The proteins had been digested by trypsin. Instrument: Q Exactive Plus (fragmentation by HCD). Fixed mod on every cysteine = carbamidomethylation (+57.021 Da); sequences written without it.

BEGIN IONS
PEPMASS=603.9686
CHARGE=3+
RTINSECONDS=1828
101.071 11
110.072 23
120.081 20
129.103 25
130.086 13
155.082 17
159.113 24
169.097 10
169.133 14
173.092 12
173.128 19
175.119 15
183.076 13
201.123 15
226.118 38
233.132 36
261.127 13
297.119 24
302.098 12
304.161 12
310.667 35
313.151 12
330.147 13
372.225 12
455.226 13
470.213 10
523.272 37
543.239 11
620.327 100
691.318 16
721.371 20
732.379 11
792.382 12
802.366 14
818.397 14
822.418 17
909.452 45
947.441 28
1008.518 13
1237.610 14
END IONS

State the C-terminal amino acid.
Arginine, i.e. R.

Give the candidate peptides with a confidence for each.
LSM(ox)PQSAAVSTTPPHNR, confident, 99%

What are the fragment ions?
- 175.119: y1+
- 523.272: y4+
- 620.327: y5+
- 310.667: y5++
- 721.371: y6+
- 822.418: y7+
- 909.452: y8+
- 455.226: y8++
- 1008.518: y9+
- 1237.610: y12+
- 201.123: b2+
- 802.366: b8+
- 818.397: b16++
- 330.147: b3-H2O+
- 173.128: a2+
- 226.118: int(PQ)
- 313.151: int(PQS)
- 101.071: imm Q
- 110.072: imm H

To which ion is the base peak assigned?
For m/z 620.327, the assignment is y5+: the last 5 residues (PPHNR), charge 1+.

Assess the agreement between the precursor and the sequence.
The calculated m/z comes out at 603.9686, for an error of 0.0 ppm.

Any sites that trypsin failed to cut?
Zero missed sites.